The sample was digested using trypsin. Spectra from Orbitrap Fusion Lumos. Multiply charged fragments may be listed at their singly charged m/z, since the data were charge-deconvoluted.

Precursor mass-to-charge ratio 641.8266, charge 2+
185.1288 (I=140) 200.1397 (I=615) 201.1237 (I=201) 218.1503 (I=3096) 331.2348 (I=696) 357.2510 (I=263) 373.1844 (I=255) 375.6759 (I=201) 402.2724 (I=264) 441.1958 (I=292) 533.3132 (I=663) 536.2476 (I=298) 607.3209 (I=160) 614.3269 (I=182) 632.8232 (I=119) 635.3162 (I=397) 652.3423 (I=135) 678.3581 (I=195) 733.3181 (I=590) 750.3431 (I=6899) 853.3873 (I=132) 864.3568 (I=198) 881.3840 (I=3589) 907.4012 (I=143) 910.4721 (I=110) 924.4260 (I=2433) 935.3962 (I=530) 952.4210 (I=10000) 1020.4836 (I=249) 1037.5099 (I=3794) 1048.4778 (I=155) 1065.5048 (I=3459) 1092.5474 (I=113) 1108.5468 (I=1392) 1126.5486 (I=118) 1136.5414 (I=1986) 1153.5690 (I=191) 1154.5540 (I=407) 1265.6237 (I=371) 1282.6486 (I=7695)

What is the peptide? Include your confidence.
RSEYVDMAIAK (99%)

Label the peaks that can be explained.
185.1288 [int(AI)], 200.1397 [y2-H2O+], 201.1237 [y2-NH3+], 218.1503 [y2+], 331.2348 [y3+], 373.1844 [b3+], 375.6759 [b6++], 402.2724 [y4+], 441.1958 [b7++], 533.3132 [y5+], 536.2476 [b4+], 607.3209 [a5+], 632.8232 [parent-H2O++], 635.3162 [b5+], 733.3181 [b6-NH3+], 750.3431 [b6+], 853.3873 [a7+], 864.3568 [b7-NH3+], 881.3840 [b7+], 910.4721 [y8+], 924.4260 [a8+], 935.3962 [b8-NH3+], 952.4210 [b8+], 1037.5099 [a9+], 1048.4778 [b9-NH3+], 1065.5048 [b9+], 1108.5468 [y10-H2O+], 1126.5486 [y10+], 1136.5414 [b10+], 1282.6486 [parent+]

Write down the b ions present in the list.
b3, b4, b5, b6, b7, b8, b9 and b10.